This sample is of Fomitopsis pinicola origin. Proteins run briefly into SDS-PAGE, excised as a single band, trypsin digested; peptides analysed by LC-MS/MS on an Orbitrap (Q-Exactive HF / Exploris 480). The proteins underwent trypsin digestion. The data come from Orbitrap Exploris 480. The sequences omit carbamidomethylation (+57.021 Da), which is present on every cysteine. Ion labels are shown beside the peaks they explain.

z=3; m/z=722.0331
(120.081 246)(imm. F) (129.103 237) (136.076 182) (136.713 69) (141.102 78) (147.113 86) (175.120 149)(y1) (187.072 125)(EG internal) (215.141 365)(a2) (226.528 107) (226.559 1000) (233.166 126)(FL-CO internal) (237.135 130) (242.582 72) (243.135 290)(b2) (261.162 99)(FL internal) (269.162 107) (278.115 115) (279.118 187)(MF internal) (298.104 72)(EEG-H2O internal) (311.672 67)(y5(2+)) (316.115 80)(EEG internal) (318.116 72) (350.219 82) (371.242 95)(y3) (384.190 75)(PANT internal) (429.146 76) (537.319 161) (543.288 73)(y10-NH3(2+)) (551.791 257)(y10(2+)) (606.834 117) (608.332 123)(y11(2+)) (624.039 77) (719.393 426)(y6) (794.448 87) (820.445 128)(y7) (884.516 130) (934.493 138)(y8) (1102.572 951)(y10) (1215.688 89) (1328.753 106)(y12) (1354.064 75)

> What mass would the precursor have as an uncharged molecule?
First m/z − 1.00728, then × 3: 2163.077 Da.

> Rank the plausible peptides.
  IEEGEMFLLPANTPHNPVR [almost certain]

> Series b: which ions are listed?
b2.

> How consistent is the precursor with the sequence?
The m/z calculates to 722.0334, so the error is -0.4 ppm.

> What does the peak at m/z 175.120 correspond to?
Ion: y1. m/z: 175.120. Corresponds to the last residue (R), charge 1+.

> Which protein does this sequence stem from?
3-hydroxyanthranilate 3,4-dioxygenase (BNA1, A0A165KIF0, Daedalea quercina), residues 80 to 98; it is shared, with other genes numbering 1.